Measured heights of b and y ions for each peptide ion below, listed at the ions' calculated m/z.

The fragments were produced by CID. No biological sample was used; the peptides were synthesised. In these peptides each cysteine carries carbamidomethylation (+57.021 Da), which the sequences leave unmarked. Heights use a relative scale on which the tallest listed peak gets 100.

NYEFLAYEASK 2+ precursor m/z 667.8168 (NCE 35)
- 234.1448 (7) <y2>
- 278.1135 (34) <b2>
- 305.1819 (10) <y3>
- 391.2082 (1) <y7++>
- 407.1561 (30) <b3>
- 434.2245 (23) <y4>
- 529.2637 (1) <y9++>
- 554.2245 (26) <b4>
- 597.2878 (49) <y5>
- 610.7953 (7) <y10++>
- 738.3457 (24) <b6>
- 781.4091 (51) <y7>
- 901.4091 (17) <b7>
- 928.4775 (77) <y8>
- 1030.4517 (11) <b8>
- 1057.5200 (100) <y9>
- 1101.4888 (12) <b9>
- 1188.5208 (8) <b10>
- 1220.5834 (1) <y10>

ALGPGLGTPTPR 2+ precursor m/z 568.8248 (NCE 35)
- 185.1284 (2) <b2>
- 242.1499 (2) <b3>
- 272.1717 (4) <y2>
- 396.2242 (4) <b5>
- 448.2534 (55) <y9++>
- 470.2722 (23) <y4>
- 476.7642 (100) <y10++>
- 509.3082 (40) <b6>
- 533.3062 (4) <y11++>
- 628.3413 (66) <y6>
- 667.3774 (9) <b8>
- 741.4254 (5) <y7>
- 798.4468 (3) <y8>
- 865.4778 (2) <b10>
- 895.4996 (6) <y9>
- 952.5211 (10) <y10>

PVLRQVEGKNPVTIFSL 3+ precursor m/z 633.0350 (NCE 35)
- 219.1339 (10) <y2>
- 366.2024 (9) <y3>
- 411.7452 (2) <b7++>
- 479.2864 (3) <y4>
- 504.3035 (5) <b9++>
- 561.3250 (3) <b10++>
- 580.3341 (14) <y5>
- 594.3722 (2) <b5>
- 659.3855 (20) <b12++>
- 693.4406 (3) <b6>
- 709.9094 (11) <b13++>
- 766.4514 (89) <b14++>
- 776.4553 (5) <y7>
- 794.4463 (2) <y14++>
- 822.4832 (6) <b7>
- 839.9856 (100) <b15++>
- 850.9883 (6) <y15++>
- 879.5047 (1) <b8>
- 883.5016 (21) <b16++>

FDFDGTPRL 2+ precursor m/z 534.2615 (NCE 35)
- 263.1026 (22) <b2>
- 288.2030 (1) <y2>
- 385.2558 (49) <y3>
- 403.2138 (65) <y7++>
- 410.1711 (7) <b3>
- 460.7273 (3) <y8++>
- 468.7141 (20) <b8++>
- 486.3035 (5) <y4>
- 525.1980 (100) <b4>
- 543.3250 (24) <y5>
- 582.2195 (1) <b5>
- 658.3519 (19) <y6>
- 683.2672 (6) <b6>
- 805.4203 (34) <y7>
- 920.4472 (3) <y8>
- 936.4210 (2) <b8>

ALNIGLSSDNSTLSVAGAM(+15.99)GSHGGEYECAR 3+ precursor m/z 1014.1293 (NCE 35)
- 299.1714 (1) <b3>
- 412.2554 (3) <b4>
- 469.2769 (2) <b5>
- 539.7222 (1) <y9++>
- 582.3610 (4) <b6>
- 583.2382 (2) <y10++>
- 669.3930 (2) <b7>
- 749.2959 (3) <y14++>
- 784.8145 (5) <y15++>
- 834.3487 (2) <y16++>
- 871.4520 (2) <b9>
- 877.8647 (7) <y17++>
- 934.4067 (3) <y18++>
- 941.3782 (2) <y8>
- 984.9305 (3) <y19++>
- 985.4949 (4) <b10>
- 1028.4465 (4) <y20++>
- 1142.9814 (20) <y22++>
- 1186.4976 (50) <y23++>
- 1222.4906 (4) <y11>
- 1230.0135 (97) <y24++>
- 1286.6587 (23) <b13>
- 1315.0663 (100) <y26++>
- 1371.6083 (12) <y27++>
- 1428.6298 (3) <y28++>